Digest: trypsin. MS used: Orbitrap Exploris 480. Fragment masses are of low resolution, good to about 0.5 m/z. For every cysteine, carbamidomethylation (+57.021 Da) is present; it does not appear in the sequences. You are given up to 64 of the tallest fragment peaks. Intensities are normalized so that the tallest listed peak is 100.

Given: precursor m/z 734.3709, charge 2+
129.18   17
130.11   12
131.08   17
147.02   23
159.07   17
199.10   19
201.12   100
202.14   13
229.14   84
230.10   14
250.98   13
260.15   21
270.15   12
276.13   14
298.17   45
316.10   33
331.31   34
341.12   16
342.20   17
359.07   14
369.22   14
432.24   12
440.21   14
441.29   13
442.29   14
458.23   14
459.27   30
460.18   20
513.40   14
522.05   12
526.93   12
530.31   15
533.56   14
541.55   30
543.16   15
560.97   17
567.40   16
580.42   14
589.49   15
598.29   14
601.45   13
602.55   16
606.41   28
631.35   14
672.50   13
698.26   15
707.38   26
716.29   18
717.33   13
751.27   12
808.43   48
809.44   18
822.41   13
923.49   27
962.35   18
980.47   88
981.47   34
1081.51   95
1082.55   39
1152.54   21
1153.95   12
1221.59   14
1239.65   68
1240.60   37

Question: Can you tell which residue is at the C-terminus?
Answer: Lysine, i.e. K.

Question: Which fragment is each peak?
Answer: a2 (201.12); y10 (1081.51); y9 (980.47); b2 (229.14); y12 (1239.65); y7 (808.43); b3-H2O (298.17); y10 iso1 (1082.55); y12 iso1 (1240.60); y9 iso1 (981.47); y3 (331.31); b3 (316.10); y10 2+ (541.55); y4 (459.27); y5 (606.41); y8 (923.49); y6 (707.38); y1 (147.02); y2 (260.15); y11 (1152.54); y7 iso1 (809.44); y4-NH3 (442.29); a4 (359.07); y12-H2O (1221.59); b4-H2O (369.22)

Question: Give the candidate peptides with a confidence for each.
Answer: VESATGDTTFQALK
Match confidence: high, 99%

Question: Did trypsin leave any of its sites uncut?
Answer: Missed sites: 0.

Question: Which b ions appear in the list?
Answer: b2 and b3.

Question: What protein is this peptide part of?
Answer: Clp R domain-containing protein (LOC101254583, A0A3Q7FQU3), residues 153 to 166.